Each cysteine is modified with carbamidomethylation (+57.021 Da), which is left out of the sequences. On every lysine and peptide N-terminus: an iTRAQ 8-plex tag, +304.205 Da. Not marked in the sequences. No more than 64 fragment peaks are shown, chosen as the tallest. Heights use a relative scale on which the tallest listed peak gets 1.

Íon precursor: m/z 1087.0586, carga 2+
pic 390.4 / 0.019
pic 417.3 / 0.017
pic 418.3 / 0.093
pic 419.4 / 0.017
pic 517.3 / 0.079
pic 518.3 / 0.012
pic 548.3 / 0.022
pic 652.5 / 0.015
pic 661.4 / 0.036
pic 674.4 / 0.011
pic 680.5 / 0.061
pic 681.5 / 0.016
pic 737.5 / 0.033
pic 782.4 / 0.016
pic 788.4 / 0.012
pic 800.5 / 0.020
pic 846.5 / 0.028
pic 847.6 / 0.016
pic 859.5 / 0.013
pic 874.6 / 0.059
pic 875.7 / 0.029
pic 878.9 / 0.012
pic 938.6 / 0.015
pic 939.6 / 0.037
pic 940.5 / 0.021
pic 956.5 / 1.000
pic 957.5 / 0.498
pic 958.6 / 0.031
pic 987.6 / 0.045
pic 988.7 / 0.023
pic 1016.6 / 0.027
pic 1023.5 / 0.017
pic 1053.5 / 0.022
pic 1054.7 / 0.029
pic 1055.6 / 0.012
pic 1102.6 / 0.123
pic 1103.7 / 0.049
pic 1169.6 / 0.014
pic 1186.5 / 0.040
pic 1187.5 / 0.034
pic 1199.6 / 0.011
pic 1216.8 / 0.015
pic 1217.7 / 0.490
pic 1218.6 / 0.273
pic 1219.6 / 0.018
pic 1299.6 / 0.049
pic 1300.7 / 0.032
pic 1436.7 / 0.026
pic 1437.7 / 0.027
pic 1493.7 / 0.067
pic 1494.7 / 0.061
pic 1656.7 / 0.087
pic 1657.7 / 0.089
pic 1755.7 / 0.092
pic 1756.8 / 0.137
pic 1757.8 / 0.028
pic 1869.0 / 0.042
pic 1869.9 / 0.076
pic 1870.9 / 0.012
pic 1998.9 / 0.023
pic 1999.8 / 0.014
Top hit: IVYGHLDDPANQEIER, 0.99
Modifications: only the fixed ones; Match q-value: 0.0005; Observed mass: 2172.103 Da
Assignments:
pic 390.4 / 0.019 n/a
pic 417.3 / 0.017 y_3
pic 418.3 / 0.093 b_1
pic 419.4 / 0.017 b_1 iso1
pic 517.3 / 0.079 b_2
pic 518.3 / 0.012 b_2 iso1
pic 548.3 / 0.022 n/a
pic 652.5 / 0.015 n/a
pic 661.4 / 0.036 n/a
pic 674.4 / 0.011 y_5
pic 680.5 / 0.061 b_3
pic 681.5 / 0.016 b_3 iso1
pic 737.5 / 0.033 b_4
pic 782.4 / 0.016 n/a
pic 788.4 / 0.012 y_6
pic 800.5 / 0.020 n/a
pic 846.5 / 0.028 a_5
pic 847.6 / 0.016 n/a
pic 859.5 / 0.013 n/a
pic 874.6 / 0.059 b_5
pic 875.7 / 0.029 b_5 iso1
pic 878.9 / 0.012 n/a
pic 938.6 / 0.015 n/a
pic 939.6 / 0.037 y_8-NH3
pic 940.5 / 0.021 y_8-NH3 iso1
pic 956.5 / 1.000 y_8
pic 957.5 / 0.498 y_8 iso1
pic 958.6 / 0.031 n/a
pic 987.6 / 0.045 b_6
pic 988.7 / 0.023 b_6 iso1
pic 1016.6 / 0.027 n/a
pic 1023.5 / 0.017 n/a
pic 1053.5 / 0.022 y_9-H2O
pic 1054.7 / 0.029 n/a
pic 1055.6 / 0.012 n/a
pic 1102.6 / 0.123 b_7
pic 1103.7 / 0.049 b_7 iso1
pic 1169.6 / 0.014 n/a
pic 1186.5 / 0.040 y_10
pic 1187.5 / 0.034 y_10 iso1
pic 1199.6 / 0.011 b_8-H2O
pic 1216.8 / 0.015 n/a
pic 1217.7 / 0.490 b_8
pic 1218.6 / 0.273 b_8 iso1
pic 1219.6 / 0.018 n/a
pic 1299.6 / 0.049 y_11
pic 1300.7 / 0.032 y_11 iso1
pic 1436.7 / 0.026 y_12
pic 1437.7 / 0.027 y_12 iso1
pic 1493.7 / 0.067 y_13
pic 1494.7 / 0.061 y_13 iso1
pic 1656.7 / 0.087 y_14
pic 1657.7 / 0.089 y_14 iso1
pic 1755.7 / 0.092 y_15
pic 1756.8 / 0.137 b_13
pic 1757.8 / 0.028 b_13 iso1
pic 1869.0 / 0.042 n/a
pic 1869.9 / 0.076 b_14
pic 1870.9 / 0.012 b_14 iso1
pic 1998.9 / 0.023 b_15
pic 1999.8 / 0.014 b_15 iso1

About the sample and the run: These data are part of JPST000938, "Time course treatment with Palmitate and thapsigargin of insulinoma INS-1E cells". The sample derives from Rattus rattus. The sample: material: INS-1E insulinoma cells; strain: INS-1E. Protease for the digest: trypsin. Instrument: LTQ Orbitrap Velos, CID. Low-resolution MS/MS; allow 0.5 m/z on fragment masses.